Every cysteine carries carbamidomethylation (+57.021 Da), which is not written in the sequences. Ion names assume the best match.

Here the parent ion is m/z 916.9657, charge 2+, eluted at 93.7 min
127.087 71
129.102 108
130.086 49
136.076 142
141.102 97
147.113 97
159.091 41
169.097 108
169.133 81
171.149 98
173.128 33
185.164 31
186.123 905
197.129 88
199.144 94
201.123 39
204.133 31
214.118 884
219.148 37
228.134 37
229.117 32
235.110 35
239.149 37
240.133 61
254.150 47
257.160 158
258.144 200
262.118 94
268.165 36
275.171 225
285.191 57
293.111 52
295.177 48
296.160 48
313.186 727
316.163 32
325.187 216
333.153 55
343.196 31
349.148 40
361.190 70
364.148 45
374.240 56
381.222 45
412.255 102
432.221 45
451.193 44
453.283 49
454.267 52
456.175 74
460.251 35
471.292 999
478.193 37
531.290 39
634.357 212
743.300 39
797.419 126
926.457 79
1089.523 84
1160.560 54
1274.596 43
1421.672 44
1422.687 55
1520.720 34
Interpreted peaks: 147.113 = y1; 275.171 = y2; 374.240 = y3; 471.292 = y4; 634.357 = y5; 797.419 = y6; 926.457 = y7; 1089.523 = y8; 1160.560 = y9; 1274.596 = y10; 1421.672 = y11; 214.118 = b2; 313.186 = b3; 412.255 = b4; 129.102 = y1-H2O; 130.086 = y1-NH3; 257.160 = y2-H2O; 258.144 = y2-NH3; 453.283 = y4-H2O; 454.267 = y4-NH3; 295.177 = b3-H2O; 296.160 = b3-NH3; 186.123 = a2; 285.191 = a3; 169.133 = internal-PV-CO; 171.149 = internal-VV-CO; 197.129 = internal-PV; 199.144 = internal-VV; 228.134 = internal-VQ; 235.110 = internal-AY; 262.118 = internal-FN; 293.111 = internal-YE; 325.187 = internal-PVQ; 333.153 = internal-FNA; 349.148 = internal-NAY; 364.148 = internal-AYE; 432.221 = internal-VFNA; 456.175 = internal-YEY; 460.251 = internal-VVFN; 478.193 = internal-NAYE; 136.076 = Y immonium; 1422.687 = y11 M+1
Best candidate: NVVVFNAYEYYPVQK [99%]
Chemical formula: C88H125N19O24
Theoretical neutral mass: 1831.9145 Da
Share of listed intensity explained: 87%
Cleavages seen: 13 of 14
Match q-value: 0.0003
Observed mass: 1831.917 Da

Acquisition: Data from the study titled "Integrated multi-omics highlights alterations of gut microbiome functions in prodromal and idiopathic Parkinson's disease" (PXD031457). Experimental condition: organism: human gut metagenome; material: feces. Digestion was done with trypsin. Analysis was carried out on Q Exactive HF.